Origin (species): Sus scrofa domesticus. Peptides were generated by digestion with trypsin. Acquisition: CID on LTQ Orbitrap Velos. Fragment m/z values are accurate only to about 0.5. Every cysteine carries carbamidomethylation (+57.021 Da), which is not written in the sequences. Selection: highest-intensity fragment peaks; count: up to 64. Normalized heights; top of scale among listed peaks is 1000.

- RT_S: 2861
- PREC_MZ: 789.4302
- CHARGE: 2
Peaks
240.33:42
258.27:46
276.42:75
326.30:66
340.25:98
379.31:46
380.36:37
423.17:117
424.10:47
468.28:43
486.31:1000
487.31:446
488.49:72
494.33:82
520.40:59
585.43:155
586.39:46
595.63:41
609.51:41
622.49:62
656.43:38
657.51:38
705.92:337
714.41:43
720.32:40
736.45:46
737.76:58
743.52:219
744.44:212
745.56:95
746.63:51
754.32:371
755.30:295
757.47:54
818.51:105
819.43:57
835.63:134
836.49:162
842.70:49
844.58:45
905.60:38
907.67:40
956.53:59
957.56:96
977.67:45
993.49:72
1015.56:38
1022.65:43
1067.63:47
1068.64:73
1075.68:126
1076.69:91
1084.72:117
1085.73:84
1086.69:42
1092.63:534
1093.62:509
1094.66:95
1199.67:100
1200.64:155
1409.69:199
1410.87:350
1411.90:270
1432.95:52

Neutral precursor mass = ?
Subtract 1.00728 from the m/z and multiply the result by 2: 1576.846 Da.

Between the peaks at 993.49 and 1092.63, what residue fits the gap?
The gap is 99.14, which matches valine (V), residue mass 99.07.

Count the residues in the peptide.
Length: 15 residues.

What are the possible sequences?
1. APPLDQNVSAVPIEK	firm

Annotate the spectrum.
y4 486.31 | y5 585.43 | y6 656.43 | y7 743.52 | y8 842.70 | y9 956.53 | y10 1084.72 | y11 1199.67 | y13 1409.69 | y14++ 754.32 | b4 379.31 | b5 494.33 | b6 622.49 | b7 736.45 | b8 835.63 | b10 993.49 | b11 1092.63 | y2-H2O 258.27 | y4-H2O 468.28 | y10-NH3 1067.63 | b8-NH3 818.51 | b9-NH3 905.60 | b11-NH3 1075.68 | y4 iso1 487.31 | y5 iso1 586.39 | b8-NH3 iso1 819.43 | b11-NH3 iso1 1076.69 | y10 iso1 1085.73

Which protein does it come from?
Transmembrane protein 202 (A0A8D1WHP6), residues 219 to 233 (other genes whose proteins hold it: 2).

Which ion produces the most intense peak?
The signal at m/z 486.31 corresponds to y4, namely the last 4 residues (PIEK), charge 1+.

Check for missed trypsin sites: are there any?
It has none.

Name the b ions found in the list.
b4, b5, b6, b7, b8, b10 and b11.